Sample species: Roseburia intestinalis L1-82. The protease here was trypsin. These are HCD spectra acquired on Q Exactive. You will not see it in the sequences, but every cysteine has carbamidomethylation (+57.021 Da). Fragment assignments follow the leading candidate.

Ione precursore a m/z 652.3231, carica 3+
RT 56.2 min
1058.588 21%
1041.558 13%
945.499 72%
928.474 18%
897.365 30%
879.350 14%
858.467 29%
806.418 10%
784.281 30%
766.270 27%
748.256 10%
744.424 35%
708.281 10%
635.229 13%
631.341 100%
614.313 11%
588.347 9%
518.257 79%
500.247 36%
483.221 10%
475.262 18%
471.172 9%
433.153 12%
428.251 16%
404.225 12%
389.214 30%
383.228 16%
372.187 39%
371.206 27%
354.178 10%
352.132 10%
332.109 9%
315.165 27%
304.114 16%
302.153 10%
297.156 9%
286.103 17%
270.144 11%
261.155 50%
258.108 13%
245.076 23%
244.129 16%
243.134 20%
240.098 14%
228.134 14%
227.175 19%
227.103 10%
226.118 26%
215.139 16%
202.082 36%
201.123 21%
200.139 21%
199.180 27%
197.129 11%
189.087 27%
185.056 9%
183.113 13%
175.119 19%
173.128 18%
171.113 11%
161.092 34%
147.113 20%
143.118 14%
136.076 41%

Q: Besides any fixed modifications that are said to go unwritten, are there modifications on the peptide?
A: No, none.

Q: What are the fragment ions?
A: y1 +K (147.113), y2 +N (261.155), y3 +Q (389.214), y4 +E (518.257), y5 +L (631.341), y6 +L (744.424), y7 +N (858.467), y8 +S (945.499), y9 +L (1058.588), b2 +TS (189.087), b3 +D (304.114), b4 +E (433.153), b7 +YGM (784.281), b8 +L (897.365), y2-NH3 (244.129), y3-H2O (371.206), y3-NH3 (372.187), y4-H2O (500.247), y5-NH3 (614.313), y8-NH3 (928.474), y9-NH3 (1041.558), b3-H2O (286.103), b6-H2O (635.229), b7-H2O (766.270), b8-H2O (879.350), a2 (161.092), int. LS-CO (173.128), int. LS-H2O (183.113), int. LL-CO (199.180), int. NL-CO (200.139), int. LS (201.123), int. SN (202.082), int. LE-CO (215.139), int. LL (227.175), int. NL (228.134), int. EQ-H2O (240.098), int. LE (243.134), int. DE (245.076), int. EQ (258.108), int. LSN-H2O (297.156), int. GML (302.153), int. LSN (315.165), int. SDE (332.109), int. YGM (352.132), int. LLSN (428.251), Y immonium (136.076)

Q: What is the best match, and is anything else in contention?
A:
* TSDEYGMLLSNLLEQNK (99%)

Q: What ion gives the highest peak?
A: Peak m/z 631.341 -> y5: the last 5 residues (LEQNK), charge 1+.